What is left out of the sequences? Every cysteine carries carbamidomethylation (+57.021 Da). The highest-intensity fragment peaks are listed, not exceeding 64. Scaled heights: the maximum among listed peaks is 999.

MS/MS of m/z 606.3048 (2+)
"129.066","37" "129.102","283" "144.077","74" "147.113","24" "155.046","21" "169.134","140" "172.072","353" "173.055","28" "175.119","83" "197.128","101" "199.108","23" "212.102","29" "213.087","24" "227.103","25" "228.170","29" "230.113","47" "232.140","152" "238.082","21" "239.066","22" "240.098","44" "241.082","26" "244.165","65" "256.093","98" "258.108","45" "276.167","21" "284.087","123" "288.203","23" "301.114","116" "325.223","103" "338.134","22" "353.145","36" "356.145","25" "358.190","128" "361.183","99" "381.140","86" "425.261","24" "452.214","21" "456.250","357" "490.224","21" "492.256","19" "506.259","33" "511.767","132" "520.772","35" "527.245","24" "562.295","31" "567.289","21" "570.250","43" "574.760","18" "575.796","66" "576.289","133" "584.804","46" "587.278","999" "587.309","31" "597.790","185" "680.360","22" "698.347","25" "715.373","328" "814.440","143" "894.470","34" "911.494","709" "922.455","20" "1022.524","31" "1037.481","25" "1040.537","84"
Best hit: (carb)-QEPVKPEEGR (prob. 99%)
Mods: carbamylation on the N-terminus
Calculated mass: 1210.5942 Da
Matched intensity: 78%
Bonds covered: 9 of 9
Species: Homo sapiens
Measured neutral mass: 1210.595 Da
Stretches of unproven order: none
Assigned peaks: {"144.077": "a_1", "169.134": "internal-PV-CO", "172.072": "b_1", "175.119": "y_1", "197.128": "internal-PV", "199.108": "internal-EP-CO", "227.103": "internal-EP", "228.170": "internal-VK", "232.140": "y_2", "284.087": "b_2-NH3", "301.114": "b_2", "325.223": "internal-PVK", "338.134": "internal-PEE-H2O", "356.145": "internal-PEE", "358.190": "y_6^2", "361.183": "y_3", "381.140": "b_3-NH3", "456.250": "y_8^2", "490.224": "y_4", "511.767": "y_9-H2O^2", "520.772": "y_9^2", "570.250": "y_5-NH3", "587.278": "y_5", "597.790": "precursor-NH3^2", "680.360": "internal-PVKPEE", "698.347": "y_6-NH3", "715.373": "y_6", "814.440": "y_7", "894.470": "y_8-NH3", "911.494": "y_8", "1022.524": "y_9-H2O", "1037.481": "b_9", "1040.537": "y_9"}

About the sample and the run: Species of origin: Homo sapiens. Peptides were generated by digestion with trypsin. Acquired with HCD fragmentation.